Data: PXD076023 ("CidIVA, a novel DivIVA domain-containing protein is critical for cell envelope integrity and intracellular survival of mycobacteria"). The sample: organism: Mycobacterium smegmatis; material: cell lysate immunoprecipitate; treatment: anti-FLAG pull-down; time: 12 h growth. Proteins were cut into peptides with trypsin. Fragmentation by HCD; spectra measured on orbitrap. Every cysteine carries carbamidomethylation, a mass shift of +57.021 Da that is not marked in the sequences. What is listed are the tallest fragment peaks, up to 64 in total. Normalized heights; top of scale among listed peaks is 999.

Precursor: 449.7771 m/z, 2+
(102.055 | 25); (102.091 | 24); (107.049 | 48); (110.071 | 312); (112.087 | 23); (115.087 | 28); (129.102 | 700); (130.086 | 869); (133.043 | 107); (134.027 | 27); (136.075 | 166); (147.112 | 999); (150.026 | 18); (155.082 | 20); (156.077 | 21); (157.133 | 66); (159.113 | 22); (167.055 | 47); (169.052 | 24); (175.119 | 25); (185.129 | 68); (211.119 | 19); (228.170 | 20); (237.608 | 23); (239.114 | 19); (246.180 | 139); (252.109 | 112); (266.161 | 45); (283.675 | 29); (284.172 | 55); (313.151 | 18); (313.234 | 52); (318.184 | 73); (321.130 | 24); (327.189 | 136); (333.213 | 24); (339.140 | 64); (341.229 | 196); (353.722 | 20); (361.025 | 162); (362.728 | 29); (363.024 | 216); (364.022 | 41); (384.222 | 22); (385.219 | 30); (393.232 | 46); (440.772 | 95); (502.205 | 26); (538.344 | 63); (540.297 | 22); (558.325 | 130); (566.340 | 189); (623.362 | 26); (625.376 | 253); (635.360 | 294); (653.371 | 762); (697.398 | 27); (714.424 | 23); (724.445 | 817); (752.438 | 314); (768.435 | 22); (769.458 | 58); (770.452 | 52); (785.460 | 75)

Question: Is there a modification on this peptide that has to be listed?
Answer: No.

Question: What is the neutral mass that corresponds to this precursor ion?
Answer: That works out to 897.540 Da: (m/z − 1.00728) × 2.

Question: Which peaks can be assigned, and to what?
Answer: 112.09 = R-NH3 immonium, 129.10 = y1-H2O, 130.09 = y1-NH3, 147.11 = y1, 155.08 = int(PG), 157.13 = a2, 185.13 = b2, 228.17 = y2-H2O, 246.18 = y2, 283.68 = b6(2+), 313.15 = int(PGAS), 313.23 = a3, 318.18 = b7-H2O(2+), 327.19 = b7(2+), 333.21 = y3, 341.23 = b3, 393.23 = y8(2+), 440.77 = prec-H2O(2+), 538.34 = a6, 558.33 = y6, 566.34 = b6, 625.38 = a7, 635.36 = b7-H2O, 653.37 = b7, 697.40 = y7-NH3, 714.42 = y7, 724.45 = a8, 752.44 = b8, 768.44 = y8-NH3, 785.46 = y8

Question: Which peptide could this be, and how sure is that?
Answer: LARPGASVK, very strong, 99%

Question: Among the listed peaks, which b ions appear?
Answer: b2, b3, b6, b7 and b8.

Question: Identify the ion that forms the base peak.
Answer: The ion y1 accounts for m/z 147.112: the last residue (K), charge 1+.

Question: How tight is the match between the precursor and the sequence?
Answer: Calc. m/z 449.7771, error +0.1 ppm.

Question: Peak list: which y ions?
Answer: y1, y2, y3, y6, y7 and y8.